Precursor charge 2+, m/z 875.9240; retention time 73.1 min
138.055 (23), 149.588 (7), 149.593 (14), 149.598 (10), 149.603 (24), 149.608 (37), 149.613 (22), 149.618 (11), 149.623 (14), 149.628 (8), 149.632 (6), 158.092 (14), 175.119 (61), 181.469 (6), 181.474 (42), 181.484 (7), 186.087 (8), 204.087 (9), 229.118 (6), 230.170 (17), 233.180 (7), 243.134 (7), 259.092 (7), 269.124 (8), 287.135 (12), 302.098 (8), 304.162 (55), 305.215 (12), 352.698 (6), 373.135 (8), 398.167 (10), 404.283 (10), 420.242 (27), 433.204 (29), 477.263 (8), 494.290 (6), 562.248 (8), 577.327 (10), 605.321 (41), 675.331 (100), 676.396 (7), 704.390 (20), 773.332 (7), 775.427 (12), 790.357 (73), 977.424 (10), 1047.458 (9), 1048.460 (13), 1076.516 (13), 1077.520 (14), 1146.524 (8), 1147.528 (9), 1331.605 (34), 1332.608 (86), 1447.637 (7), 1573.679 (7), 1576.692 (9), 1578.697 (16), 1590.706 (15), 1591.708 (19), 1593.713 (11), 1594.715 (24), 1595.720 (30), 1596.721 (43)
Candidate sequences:
* [+304.2071]-DGQVAADDLEEER [0.99]
Modified residues: a TMTpro tag on the N-terminus; Elemental formula: C65[13C]7H116N18[15N]2O30; Monoisotopic mass: 1749.8342 Da; Species: Mus musculus; Observed mass: 1749.833 Da
Matched peaks:
138.055 23 unassigned
149.588 7 unassigned
149.593 14 unassigned
149.598 10 unassigned
149.603 24 unassigned
149.608 37 unassigned
149.613 22 unassigned
149.618 11 unassigned
149.623 14 unassigned
149.628 8 unassigned
149.632 6 unassigned
158.092 14 y1-NH3
175.119 61 y1
181.469 6 unassigned
181.474 42 unassigned
181.484 7 unassigned
186.087 8 internal-GQ
204.087 9 unassigned
229.118 6 internal-DL
230.170 17 unassigned
233.180 7 unassigned
243.134 7 internal-LE
259.092 7 internal-EE
269.124 8 unassigned
287.135 12 y2-NH3
302.098 8 internal-ADD
304.162 55 y2
305.215 12 cleaved tag
352.698 6 unassigned
373.135 8 internal-AADD
398.167 10 unassigned
404.283 10 unassigned
420.242 27 b1
433.204 29 y3
477.263 8 b2
494.290 6 unassigned
562.248 8 y4
577.327 10 a3
605.321 41 b3
675.331 100 y5
676.396 7 a4
704.390 20 b4
773.332 7 y6-NH3
775.427 12 b5
790.357 73 y6
977.424 10 unassigned
1047.458 9 y9
1048.460 13 unassigned
1076.516 13 b8
1077.520 14 b8 isotope
1146.524 8 y10
1147.528 9 y10 isotope
1331.605 34 y12
1332.608 86 unassigned
1447.637 7 unassigned
1573.679 7 unassigned
1576.692 9 unassigned
1578.697 16 unassigned
1590.706 15 unassigned
1591.708 19 unassigned
1593.713 11 unassigned
1594.715 24 unassigned
1595.720 30 unassigned
1596.721 43 unassigned

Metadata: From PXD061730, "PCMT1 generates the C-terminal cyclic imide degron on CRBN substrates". Organisms in this study: Homo sapiens and Mus musculus. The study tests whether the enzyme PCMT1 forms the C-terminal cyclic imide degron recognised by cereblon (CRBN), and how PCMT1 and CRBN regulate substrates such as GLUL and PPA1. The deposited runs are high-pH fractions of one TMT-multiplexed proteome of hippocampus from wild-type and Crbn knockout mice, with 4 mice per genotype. Sample conditions: run type: fraction series; material: hippocampus; tmt channels: wild type and Crbn knockout mice (4 each); fraction: 7. The digest was prepared with trypsin. Spectra were acquired by HCD fragmentation; the instrument was Orbitrap Eclipse.